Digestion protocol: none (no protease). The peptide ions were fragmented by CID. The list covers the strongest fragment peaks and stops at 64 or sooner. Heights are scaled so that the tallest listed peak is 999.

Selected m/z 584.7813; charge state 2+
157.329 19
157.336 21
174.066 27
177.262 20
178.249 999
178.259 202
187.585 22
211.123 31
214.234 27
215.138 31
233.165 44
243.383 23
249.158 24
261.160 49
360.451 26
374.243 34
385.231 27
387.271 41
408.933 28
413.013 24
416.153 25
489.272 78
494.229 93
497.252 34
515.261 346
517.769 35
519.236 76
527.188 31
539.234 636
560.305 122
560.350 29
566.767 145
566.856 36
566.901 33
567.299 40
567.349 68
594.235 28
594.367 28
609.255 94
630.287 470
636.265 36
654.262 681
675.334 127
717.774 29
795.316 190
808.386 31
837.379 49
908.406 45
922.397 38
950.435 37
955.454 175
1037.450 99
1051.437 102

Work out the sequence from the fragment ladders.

The neutral mass calculated from the precursor m/z 584.7813 and charge 2+ is 1167.548 Da.

The y series is read from the C-terminus and starts from water plus a proton (19.018):
y? 494.229: +475.211 = an unassigned stretch
y? 609.255: +115.026 = D
y? 795.316: +186.061 = a mass that would fit W, or A + D, or E + G
y? 908.406: +113.090 = L/I
Subtract the last y ion from the whole peptide (MH+): 260.15 = a mass that would fit F + L/I

b-ion ladder, read starting at the N-terminus, from a single proton (1.007):
b2 261.160: +260.153 = a mass that would fit F + L/I
b3 374.243: +113.083 = L/I
b4 489.272: +115.029 = D
b5 560.305: +71.033 = A
b6 675.334: +115.029 = D
b8 950.435: +275.101 = a mass that would fit M(+15.99) + Q
b9 1037.450: +87.015 = S
Interval from the last b ion to the full peptide (MH+ less H2O): 113.09 = L/I

From these steps alone: <gap 260.153>LDAD<gap 275.101>SL. Each L may be isoleucine.

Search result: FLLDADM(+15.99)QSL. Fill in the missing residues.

260.153: FL, 260.152 by calculation
275.101: M(+15.99)Q, 275.094 by calculation
Peptide mass: 1167.548 Da (calculated).

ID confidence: near certain
Ions assigned: y4 (494.229) | y5 (609.255) | y7 (795.316) | y8 (908.406) | b2 (261.160) | b3 (374.243) | b4 (489.272) | b5 (560.305) | b6 (675.334) | b8 (950.435) | b9 (1037.450) | a2 (233.165)